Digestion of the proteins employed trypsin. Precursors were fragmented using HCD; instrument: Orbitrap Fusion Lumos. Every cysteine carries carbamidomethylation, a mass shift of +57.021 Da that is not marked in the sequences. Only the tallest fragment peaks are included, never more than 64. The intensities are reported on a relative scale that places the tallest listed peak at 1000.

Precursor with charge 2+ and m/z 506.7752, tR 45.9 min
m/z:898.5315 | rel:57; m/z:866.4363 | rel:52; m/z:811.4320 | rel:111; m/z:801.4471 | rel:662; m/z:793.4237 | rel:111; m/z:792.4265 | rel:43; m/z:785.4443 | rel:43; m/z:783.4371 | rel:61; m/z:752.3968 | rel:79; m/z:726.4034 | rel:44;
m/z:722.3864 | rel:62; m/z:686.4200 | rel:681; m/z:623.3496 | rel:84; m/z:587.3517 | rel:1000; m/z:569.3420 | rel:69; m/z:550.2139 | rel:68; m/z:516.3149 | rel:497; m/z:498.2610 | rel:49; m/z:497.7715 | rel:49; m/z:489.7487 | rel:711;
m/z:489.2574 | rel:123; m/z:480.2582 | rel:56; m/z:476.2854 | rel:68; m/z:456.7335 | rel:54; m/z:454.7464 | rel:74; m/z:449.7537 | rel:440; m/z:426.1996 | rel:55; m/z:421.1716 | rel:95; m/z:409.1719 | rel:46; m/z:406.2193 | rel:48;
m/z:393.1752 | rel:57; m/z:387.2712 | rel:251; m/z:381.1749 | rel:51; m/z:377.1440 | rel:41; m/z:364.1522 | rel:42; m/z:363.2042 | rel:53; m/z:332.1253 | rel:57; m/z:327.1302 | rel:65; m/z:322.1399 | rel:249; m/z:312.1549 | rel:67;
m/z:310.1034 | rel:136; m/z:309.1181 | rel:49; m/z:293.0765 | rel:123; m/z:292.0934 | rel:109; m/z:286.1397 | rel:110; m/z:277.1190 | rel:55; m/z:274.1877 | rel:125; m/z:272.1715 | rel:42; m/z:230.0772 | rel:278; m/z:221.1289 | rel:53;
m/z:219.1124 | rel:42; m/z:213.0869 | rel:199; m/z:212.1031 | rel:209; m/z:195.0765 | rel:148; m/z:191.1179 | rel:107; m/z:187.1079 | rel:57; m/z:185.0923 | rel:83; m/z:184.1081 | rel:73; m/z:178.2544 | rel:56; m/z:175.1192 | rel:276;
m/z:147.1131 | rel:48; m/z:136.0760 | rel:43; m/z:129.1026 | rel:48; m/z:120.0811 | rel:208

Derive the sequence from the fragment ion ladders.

The precursor's neutral mass is 1011.536 Da, given m/z 506.7752 and charge 2+.

Starting from water plus a proton (19.018), the y series reads from the C-terminus:
y1 175.1192: +156.1014 = R
y2 274.1877: +99.0685 = V
y3 387.2712: +113.0835 = L/I
y4 516.3149: +129.0437 = E
y5 587.3517: +71.0368 = A
y6 686.4200: +99.0683 = V
y7 801.4471: +115.0271 = D
Gap between the last y ion and the whole peptide (MH+): 211.10 = a gap (could be N + P, in either order)

b ladder, starting at 1.007 for a proton, read from the N-terminus:
b2 212.1031: +211.0958 = a gap (could be N + P, in either order)
b3 327.1302: +115.0271 = D
b4 426.1996: +99.0694 = V

The steps fix [gap 211.0958]DVAELVR, where a mass stands for residues that they leave open. Any L could be I.

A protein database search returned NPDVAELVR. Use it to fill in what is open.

211.0958 Da is NP, whose residues add up to 211.096.
Whole peptide: calculated 1011.535 Da, measured 1011.536.

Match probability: 0.99
What each peak is: 587.35: y5 | 686.42: y6 | 801.45: y7 | 516.31: y4 | 449.75: y8^2 | 175.12: y1 | 387.27: y3 | 212.10: b2 | 213.09: int PD | 195.08: b2-17 | 310.10: b3-17 | 274.19: y2 | 286.14: int DVA | 185.09: int PD-28 | 184.11: a2 | 569.34: y5-18 | 312.15: int PDV | 327.13: b3 | 783.44: y7-18 | 426.20: b4 | 309.12: b3-18 | 497.77: precursor-18^2 | 498.26: precursor-17^2 | 409.17: b4-17
Another precursor seems to contribute: FNEFITSR, charge 2, m/z 507.26; its peaks: 476.29: y4 | 623.35: y5 | 752.40: y6 | 866.44: y7